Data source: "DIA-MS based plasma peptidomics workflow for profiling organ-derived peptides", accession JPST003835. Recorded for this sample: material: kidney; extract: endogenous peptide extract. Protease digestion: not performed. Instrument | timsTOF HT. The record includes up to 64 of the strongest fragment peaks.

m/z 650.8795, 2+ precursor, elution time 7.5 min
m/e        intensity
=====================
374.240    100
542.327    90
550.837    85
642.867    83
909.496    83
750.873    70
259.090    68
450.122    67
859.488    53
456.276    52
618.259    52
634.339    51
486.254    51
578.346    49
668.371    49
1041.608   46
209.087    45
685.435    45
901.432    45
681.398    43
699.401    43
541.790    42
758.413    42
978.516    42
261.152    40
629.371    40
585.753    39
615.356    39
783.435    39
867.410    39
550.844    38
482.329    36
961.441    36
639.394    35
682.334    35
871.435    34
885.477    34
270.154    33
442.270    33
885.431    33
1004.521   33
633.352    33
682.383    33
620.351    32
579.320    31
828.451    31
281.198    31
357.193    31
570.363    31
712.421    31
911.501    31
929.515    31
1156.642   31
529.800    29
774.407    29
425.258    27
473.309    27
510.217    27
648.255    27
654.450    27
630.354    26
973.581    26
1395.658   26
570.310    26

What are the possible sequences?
{"AEKLKEEVINK": "high"}

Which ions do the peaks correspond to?
261.152 is y2 | 357.193 is y6-H2O++ | 374.240 is y3 | 442.270 is b4 | 456.276 is y4-NH3 | 473.309 is y4 | 486.254 is internal KEEV | 542.327 is y9-NH3++ | 550.837 is y9++ | 570.363 is b5 | 615.356 is y10++ | 681.398 is b6-H2O | 682.383 is b6-NH3 | 699.401 is b6 | 828.451 is b7 | 859.488 is y7 | 909.496 is b8-H2O

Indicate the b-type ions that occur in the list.
b4, b5, b6 and b7.

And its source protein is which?
Cilia- and flagella-associated protein 36 (Cfap36, Q8C6E0), residues 333 to 343.

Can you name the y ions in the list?
y2, y3, y4, y7, y9 and y10.